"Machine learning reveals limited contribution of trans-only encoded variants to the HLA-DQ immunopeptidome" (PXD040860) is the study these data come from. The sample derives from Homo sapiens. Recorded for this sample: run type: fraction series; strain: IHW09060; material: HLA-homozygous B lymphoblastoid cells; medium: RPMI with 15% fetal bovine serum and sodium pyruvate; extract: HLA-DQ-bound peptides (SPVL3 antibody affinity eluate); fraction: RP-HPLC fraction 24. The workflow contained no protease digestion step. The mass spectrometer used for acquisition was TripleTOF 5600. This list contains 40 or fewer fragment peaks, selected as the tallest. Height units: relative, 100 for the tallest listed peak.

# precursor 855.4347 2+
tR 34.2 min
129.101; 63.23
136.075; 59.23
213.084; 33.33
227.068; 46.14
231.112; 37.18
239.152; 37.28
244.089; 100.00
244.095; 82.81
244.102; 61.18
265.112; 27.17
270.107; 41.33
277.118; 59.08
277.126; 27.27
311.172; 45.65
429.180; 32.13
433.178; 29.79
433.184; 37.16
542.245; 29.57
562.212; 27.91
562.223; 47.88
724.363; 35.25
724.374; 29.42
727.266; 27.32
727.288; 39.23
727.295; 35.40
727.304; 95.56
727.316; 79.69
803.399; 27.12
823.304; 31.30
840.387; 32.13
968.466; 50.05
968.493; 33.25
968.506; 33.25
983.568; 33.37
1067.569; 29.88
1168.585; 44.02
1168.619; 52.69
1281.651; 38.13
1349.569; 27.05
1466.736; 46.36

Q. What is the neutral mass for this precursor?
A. 1708.855 Da, the result of (m/z minus 1.00728) times 2.

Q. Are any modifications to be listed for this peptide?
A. No reportable modification.

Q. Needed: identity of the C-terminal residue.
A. It is phenylalanine (F).

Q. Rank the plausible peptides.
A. DQANLTVKLPDGYEF
Estimated probability: 0.99
Competing matches: none

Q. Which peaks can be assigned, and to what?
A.
immonium Y	136.08
b2-NH3	227.07
b2	244.10
internal-PDG	270.11
y2-H2O	277.12
b4	429.18
internal-PDGY	433.18
b5	542.25
internal-PDGYE	562.21
b7-H2O	724.36
y6	727.30
y7	840.39
y8	968.47
b9	983.57
y9	1067.57
y10	1168.59
y11	1281.65
y13	1466.74